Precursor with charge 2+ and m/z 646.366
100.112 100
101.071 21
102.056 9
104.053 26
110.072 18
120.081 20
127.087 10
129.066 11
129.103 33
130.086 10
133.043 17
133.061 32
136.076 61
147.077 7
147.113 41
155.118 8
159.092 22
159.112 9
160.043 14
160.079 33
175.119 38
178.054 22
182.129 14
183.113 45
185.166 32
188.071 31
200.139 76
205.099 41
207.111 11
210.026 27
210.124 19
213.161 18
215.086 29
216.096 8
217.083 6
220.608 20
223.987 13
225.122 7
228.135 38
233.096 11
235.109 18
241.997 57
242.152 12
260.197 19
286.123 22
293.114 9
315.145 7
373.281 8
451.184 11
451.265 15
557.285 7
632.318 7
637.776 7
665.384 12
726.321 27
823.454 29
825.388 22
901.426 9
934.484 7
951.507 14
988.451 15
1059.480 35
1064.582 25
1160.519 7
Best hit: QVIQSAYEIIK (0.99)
Modifications: none
Monoisotopic mass: 1290.7184 Da
Matched intensity: 30%
Backbone bonds with an ion: 7 of 10
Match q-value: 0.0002
Organism: Homo sapiens
Precursor neutral mass: 1290.717 Da
Stretches of unproven order: Q1-V2, S5-A6, Y7-E8
Fragment ions:
200.139 → a2
136.076 → imm. Y
147.113 → y1
228.135 → b2
129.103 → y1-H2O
823.454 → y7
101.071 → a1
260.197 → y2
210.124 → b2-H2O
451.265 → b4-H2O
951.507 → y8
665.384 → y5
451.184 → SAYE internal
130.086 → y1-NH3
102.056 → imm. E
373.281 → y3
934.484 → y8-NH3

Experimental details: Proteins were proteolysed with trypsin. These spectra were measured on Orbitrap Fusion. Note that fragments of known charge are reported as if singly charged.